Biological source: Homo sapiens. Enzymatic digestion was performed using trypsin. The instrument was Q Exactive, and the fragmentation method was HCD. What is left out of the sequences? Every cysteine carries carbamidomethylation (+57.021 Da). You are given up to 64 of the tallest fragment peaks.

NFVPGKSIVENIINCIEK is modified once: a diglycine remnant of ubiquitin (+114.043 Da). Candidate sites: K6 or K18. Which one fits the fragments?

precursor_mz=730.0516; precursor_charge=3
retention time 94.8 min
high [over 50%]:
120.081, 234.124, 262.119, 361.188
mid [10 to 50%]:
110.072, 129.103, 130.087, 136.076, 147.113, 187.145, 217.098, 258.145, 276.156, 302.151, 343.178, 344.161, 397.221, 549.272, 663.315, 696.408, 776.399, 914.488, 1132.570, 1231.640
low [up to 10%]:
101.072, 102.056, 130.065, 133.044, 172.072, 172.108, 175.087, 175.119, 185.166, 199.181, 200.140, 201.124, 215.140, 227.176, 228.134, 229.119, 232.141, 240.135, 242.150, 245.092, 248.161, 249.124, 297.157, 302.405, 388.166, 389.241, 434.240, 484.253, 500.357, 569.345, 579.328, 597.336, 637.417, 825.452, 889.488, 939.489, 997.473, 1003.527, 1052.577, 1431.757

It sits on K6: NFVPGK(gg)SIVENIINCIEK. A modification at K6 accounts for y1 at 147.113, y6 at 776.399 and y10 at 1231.640, whereas one at K18 does not.

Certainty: 99%
Fragment annotation: 102.056 [immonium E]; 120.081 [immonium F]; 129.103 [y1-H2O]; 130.087 [y1-NH3]; 133.044 [immonium C(cam)]; 147.113 [y1]; 199.181 [int II-CO]; 200.140 [int NI-CO]; 201.124 [int SI]; 227.176 [int II]; 228.134 [int NI]; 229.119 [int VE]; 234.124 [a2]; 245.092 [b2-NH3]; 258.145 [y2-H2O]; 262.119 [b2]; 276.156 [y2]; 343.178 [b3-H2O]; 344.161 [b3-NH3]; 361.188 [b3]; 388.166 [int INC]; 389.241 [y3]; 397.221 [int PGK(gg)]; 484.253 [int PGK(gg)S]; 549.272 [y4]; 597.336 [int PGK(gg)SI]; 663.315 [y5]; 696.408 [int PGK(gg)SIV]; 776.399 [y6]; 889.488 [y7]; 914.488 [y15++]; 1003.527 [y8]; 1132.570 [y9]; 1231.640 [y10]; 1431.757 [y12]